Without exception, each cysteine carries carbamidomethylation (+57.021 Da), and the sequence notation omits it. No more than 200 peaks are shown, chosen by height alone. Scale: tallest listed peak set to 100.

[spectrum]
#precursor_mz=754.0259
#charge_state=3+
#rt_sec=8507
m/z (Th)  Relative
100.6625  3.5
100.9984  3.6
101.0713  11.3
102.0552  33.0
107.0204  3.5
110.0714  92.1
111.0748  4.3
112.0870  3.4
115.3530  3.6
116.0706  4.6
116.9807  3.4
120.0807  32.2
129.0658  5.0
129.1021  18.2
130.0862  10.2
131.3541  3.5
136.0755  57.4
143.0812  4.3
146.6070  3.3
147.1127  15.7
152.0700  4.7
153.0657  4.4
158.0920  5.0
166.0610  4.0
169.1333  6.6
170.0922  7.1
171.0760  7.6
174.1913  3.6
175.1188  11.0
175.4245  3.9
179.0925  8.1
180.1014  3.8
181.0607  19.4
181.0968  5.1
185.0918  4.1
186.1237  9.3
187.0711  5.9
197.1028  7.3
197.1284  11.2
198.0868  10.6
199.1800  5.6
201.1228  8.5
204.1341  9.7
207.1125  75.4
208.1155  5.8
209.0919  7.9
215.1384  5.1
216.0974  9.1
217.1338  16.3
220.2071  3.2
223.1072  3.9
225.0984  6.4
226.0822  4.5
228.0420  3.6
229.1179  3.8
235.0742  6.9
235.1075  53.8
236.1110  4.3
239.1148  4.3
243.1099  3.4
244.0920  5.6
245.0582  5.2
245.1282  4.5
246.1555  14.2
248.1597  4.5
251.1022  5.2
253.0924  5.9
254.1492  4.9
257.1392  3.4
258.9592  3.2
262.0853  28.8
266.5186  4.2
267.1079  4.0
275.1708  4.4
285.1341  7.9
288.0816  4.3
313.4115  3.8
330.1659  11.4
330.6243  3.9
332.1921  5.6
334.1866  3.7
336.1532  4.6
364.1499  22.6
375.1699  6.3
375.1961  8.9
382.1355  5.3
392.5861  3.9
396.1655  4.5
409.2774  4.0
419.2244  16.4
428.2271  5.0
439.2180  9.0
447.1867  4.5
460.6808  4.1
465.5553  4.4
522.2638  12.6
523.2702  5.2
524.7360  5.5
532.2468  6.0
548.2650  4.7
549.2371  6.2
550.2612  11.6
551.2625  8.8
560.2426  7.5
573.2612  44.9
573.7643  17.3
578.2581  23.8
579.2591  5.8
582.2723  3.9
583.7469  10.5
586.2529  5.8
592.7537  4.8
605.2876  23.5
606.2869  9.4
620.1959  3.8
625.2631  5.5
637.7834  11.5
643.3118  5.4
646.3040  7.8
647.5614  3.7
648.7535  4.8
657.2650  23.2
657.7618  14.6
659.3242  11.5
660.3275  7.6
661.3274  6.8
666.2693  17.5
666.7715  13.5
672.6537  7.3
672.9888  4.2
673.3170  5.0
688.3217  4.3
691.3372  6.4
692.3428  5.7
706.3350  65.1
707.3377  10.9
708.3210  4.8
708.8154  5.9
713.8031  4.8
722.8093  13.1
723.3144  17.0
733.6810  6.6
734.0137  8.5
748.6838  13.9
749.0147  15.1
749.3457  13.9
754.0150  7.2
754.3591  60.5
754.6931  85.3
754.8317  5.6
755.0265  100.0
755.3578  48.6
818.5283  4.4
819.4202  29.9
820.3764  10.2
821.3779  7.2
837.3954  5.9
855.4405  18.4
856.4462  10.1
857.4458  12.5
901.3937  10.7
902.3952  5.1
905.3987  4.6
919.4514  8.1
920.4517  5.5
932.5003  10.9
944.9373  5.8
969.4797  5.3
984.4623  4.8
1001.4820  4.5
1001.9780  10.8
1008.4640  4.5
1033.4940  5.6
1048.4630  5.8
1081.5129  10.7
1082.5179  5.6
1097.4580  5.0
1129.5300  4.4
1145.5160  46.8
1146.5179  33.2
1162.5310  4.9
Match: [Gln->pyro-Glu]-QLESHIEVNENEPVHFEAR
Estimated confidence: 99%
Modifications: cyclisation to pyroglutamate on the N-terminus
Molecular formula: C98H146N28O34
Calculated mass: 2259.0556 Da
Precursor error: +0.1 ppm
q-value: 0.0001
Observed mass: 2259.056 Da
Residues whose order the peaks leave open: Q1-H5, N11-E12, P13-V14
Identified fragments: H immonium (110.07) | b2-H2O (207.11) | b10-NH3 (1145.52) | b10-NH3^2 (573.26) | b10-NH3 13C (1146.52) | E immonium (102.06) | F immonium (120.08) | b5 (578.26) | y10-H2O^2 (605.29) | y7 (855.44) | b10-NH3^2 13C (573.76) | y7-H2O^2 (419.22) | y2 (246.16) | y4 (522.26) | a5 (550.26) | y5 (659.32) | y5^2 (330.17) | Q immonium (101.07) | a2 (197.13) | y1 (175.12) | y9-NH3 (1081.51) | b7 (820.38) | y7 13C (856.45) | y3 (375.20) | a5 13C (551.26) | b8 (919.45) | y5 13C (660.33) | b5-H2O (560.24) | b7 13C (821.38) | b6 (691.34) | y16-H2O^2 (944.94) | b2-H2O 13C (208.12) | b5 13C (579.26) | b6 13C (692.34) | b9 (1033.49) | y9-NH3 13C (1082.52) | b8 13C (920.45) | y4 13C (523.27) | y1-NH3 (158.09) | y7^2 (428.23) | b10 (1162.53) | b3-H2O (336.15) | H immonium 13C (111.07) | internal-PVH (334.19) | R-NH3 immonium (112.09)

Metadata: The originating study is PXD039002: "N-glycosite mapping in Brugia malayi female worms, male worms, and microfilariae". The sample is from Brugia malayi. The sample: material: whole worms; time: adult male; treatment: PNGase F deglycosylation in 18O water; extract: total tryptic peptides (no enrichment). Digestion enzyme: trypsin. Instrument = Q Exactive.